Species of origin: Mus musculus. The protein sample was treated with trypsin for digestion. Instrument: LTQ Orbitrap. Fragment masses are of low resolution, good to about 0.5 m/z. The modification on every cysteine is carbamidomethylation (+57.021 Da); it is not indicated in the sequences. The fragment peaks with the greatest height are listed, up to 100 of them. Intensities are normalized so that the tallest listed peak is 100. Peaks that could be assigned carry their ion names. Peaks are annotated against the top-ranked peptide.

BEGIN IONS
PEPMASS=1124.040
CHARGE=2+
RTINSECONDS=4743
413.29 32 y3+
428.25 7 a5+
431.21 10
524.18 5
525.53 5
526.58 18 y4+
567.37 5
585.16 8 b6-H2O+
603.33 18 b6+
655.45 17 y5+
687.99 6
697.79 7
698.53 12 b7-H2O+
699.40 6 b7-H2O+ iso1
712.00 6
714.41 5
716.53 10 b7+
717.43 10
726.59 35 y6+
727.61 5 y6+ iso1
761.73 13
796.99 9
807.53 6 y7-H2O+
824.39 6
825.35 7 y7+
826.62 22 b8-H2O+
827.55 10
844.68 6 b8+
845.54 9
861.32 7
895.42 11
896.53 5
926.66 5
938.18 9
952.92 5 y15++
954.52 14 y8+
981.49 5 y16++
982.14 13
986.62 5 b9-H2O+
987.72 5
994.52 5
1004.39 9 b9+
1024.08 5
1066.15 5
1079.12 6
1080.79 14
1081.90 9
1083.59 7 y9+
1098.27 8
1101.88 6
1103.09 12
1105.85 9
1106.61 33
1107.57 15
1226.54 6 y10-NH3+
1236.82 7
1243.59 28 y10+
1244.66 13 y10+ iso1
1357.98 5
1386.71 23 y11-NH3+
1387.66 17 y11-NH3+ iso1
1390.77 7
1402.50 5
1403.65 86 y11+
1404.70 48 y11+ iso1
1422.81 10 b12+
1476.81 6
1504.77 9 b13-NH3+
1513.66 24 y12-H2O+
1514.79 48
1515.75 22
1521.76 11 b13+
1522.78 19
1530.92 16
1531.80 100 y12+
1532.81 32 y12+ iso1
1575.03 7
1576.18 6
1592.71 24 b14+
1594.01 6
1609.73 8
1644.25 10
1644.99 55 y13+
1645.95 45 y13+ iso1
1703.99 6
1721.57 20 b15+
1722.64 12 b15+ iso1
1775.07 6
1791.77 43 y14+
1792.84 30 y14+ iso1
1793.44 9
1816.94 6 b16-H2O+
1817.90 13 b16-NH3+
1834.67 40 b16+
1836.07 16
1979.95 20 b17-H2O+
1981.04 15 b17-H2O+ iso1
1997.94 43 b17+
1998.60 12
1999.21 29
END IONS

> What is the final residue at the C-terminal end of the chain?
Residue: lysine (K).

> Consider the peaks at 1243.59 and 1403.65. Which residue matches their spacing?
The peaks are 160.06 apart, matching cysteine (C) with carbamidomethylation with residue mass 160.03.

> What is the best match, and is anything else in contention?
LGDGLFLQCCEEVAELYPK(+6)
Conf.: 0.99

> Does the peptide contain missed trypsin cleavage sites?
The peptide contains none.

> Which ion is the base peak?
The m/z 1531.80 peak is y12+, meaning the last 12 residues (QCCEEVAELYPK), charge 1+.